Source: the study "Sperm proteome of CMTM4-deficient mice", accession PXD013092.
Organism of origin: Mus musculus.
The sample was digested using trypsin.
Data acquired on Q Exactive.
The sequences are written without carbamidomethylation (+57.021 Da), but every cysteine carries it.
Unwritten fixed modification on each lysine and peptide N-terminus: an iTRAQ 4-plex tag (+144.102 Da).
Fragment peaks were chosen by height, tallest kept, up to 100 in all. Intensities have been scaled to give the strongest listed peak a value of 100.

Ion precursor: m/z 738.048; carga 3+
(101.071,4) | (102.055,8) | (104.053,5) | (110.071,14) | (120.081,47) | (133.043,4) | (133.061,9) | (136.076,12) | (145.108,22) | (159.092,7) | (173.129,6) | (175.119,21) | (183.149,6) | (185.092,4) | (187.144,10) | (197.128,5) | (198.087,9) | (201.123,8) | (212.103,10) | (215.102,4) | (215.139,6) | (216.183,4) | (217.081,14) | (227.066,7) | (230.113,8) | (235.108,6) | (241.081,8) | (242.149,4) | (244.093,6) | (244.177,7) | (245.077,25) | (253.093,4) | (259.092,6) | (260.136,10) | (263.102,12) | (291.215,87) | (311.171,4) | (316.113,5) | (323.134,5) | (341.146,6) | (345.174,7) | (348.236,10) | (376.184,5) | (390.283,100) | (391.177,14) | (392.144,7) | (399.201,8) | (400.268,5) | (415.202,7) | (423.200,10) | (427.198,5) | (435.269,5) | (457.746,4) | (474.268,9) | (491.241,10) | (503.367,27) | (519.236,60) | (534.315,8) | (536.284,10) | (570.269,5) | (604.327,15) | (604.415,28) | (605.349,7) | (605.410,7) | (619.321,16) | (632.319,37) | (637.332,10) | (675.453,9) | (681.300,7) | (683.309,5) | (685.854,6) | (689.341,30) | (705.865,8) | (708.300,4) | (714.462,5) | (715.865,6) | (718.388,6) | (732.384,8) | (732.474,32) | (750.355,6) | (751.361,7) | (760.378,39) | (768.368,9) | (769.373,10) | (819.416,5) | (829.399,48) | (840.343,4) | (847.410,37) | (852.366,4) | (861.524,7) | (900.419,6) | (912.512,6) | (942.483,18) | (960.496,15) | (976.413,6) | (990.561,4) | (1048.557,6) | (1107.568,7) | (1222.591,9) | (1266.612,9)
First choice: N(+0.98)MQIGASLFDEEGATIVK
Estimated confidence: 0.99
Competing matches: none close
Modified residues: deamidation on N1 | Bond coverage: 17 of 17 | Precursor neutral mass: 2211.122 Da | Stretches of unproven order: none
Ions assigned: 291.215 is y1 | 390.283 is y2 | 503.367 is y3 | 604.415 is y4 | 675.453 is y5 | 732.474 is y6 | 861.524 is y7 | 990.561 is y8 | 260.136 is b1 | 391.177 is b2 | 519.236 is b3 | 632.319 is b4 | 689.341 is b5 | 760.378 is b6 | 847.410 is b7 | 960.496 is b8 | 1107.568 is b9 | 1222.591 is b10 | 714.462 is y6-H2O | 829.399 is b7-H2O | 942.483 is b8-H2O | 491.241 is a3 | 604.327 is a4 | 819.416 is a7 | 732.384 is precursor-NH3^3 | 173.129 is internal SL-CO | 187.144 is internal TI-CO | 197.128 is internal TI-H2O | 201.123 is internal SL | 212.103 is internal GAT-H2O | 215.139 is internal TI | 217.081 is internal DE-CO | 227.066 is internal DE-H2O | 230.113 is internal GAT | 235.108 is internal FD-CO | 241.081 is internal EE-H2O | 242.149 is internal QI | 245.077 is internal DE | 259.092 is internal EE | 263.102 is internal FD | 316.113 is internal EEG | 376.184 is internal LFD | 392.144 is internal FDE | 101.071 is imm. Q | 102.055 is imm. E | 104.053 is imm. M | 120.081 is imm. F | 145.108 is whole tag